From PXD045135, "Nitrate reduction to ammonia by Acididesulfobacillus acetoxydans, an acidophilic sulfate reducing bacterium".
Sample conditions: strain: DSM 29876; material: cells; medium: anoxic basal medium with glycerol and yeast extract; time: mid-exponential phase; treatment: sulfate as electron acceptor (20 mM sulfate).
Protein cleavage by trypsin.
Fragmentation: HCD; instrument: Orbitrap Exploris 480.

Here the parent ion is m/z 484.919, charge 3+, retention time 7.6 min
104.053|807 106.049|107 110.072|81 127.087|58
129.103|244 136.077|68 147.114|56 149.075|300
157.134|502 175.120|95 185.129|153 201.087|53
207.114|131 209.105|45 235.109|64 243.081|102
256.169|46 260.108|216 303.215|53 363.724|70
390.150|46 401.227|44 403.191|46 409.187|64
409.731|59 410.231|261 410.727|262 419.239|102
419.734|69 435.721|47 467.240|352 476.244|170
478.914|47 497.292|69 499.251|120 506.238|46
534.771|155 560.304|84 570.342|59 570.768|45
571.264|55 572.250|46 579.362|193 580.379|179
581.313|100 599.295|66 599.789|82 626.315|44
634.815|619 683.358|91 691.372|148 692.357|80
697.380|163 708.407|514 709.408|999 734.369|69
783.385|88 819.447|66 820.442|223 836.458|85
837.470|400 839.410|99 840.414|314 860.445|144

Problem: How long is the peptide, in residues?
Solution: Its length is 13 residues.

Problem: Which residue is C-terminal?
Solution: Lysine, symbol K.

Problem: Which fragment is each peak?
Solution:
147.11  y_1 +K
497.29  y_4 +HRG
697.38  y_6 +AE
860.45  y_7 +Y
499.25  y_8++ +H
534.77  y_9++ +A
599.30  y_10++ +E
634.82  y_11++ +A
185.13  b_2 +AL
256.17  b_3 +A
129.10  y_1-H2O
157.13  a_2
478.91  precursor-H2O+++
409.19  int(AEAH)
110.07  imm H
136.08  imm Y

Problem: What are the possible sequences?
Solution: ALAEAHYAEHRGK, probability 99%

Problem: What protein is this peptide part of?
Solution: Nucleoside diphosphate kinase (ndk, A0A8S0X3A2), residues 43 to 55.

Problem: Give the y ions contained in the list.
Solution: y1, y4, y6, y7, y8, y9, y10 and y11.

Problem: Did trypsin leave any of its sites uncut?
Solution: 1, on the C-terminal side of R11.